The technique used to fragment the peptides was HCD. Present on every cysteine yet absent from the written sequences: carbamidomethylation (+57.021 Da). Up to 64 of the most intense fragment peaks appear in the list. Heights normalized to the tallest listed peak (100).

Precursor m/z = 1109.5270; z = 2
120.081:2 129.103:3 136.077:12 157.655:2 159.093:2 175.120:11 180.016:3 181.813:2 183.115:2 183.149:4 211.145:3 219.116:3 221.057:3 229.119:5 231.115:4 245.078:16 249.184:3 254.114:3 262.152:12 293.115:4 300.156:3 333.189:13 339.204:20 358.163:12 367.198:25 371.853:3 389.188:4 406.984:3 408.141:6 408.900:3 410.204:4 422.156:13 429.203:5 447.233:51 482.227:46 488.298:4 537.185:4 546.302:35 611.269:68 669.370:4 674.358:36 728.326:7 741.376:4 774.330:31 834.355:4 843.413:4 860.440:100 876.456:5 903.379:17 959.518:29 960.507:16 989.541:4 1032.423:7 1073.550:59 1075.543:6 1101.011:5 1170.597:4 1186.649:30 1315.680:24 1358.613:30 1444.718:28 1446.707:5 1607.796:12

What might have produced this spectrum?
* (pyro)-QAALDEYEELNVWQVNASR (confidence 0.99)

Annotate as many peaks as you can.
y7 860.440, b6 611.269, y9 1073.550, y4 447.233, b5 482.227, y6 674.358, y5 546.302, b7 774.330, b12 1358.613, y10 1186.649, y8 959.518, y12 1444.718, b4 367.198, y11 1315.680, a4 339.204, b8 903.379, int. DE 245.078, int. EYE 422.156, y3 333.189, imm Y 136.077, y13 1607.796, int. LDE 358.163, y2 262.152, y1 175.120, b9 1032.423, int. DEY 408.141, p-NH3++ 1101.011, int. LD 229.119, int. DEYE 537.185, int. EY 293.115, y7-NH3 843.413, int. ALD 300.156, b3 254.114, imm W 159.093

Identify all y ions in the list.
y1, y2, y3, y4, y5, y6, y7, y8, y9, y10, y11, y12 and y13.

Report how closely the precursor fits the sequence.
We calculate m/z 1109.5242, so the error is +2.5 ppm.

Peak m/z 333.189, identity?
Assignment for m/z 333.189: y3, i.e. the last 3 residues (ASR), charge 1+.

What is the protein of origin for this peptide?
DNA replication licensing factor MCM7 (MCM7, P33993), residues 695 to 713.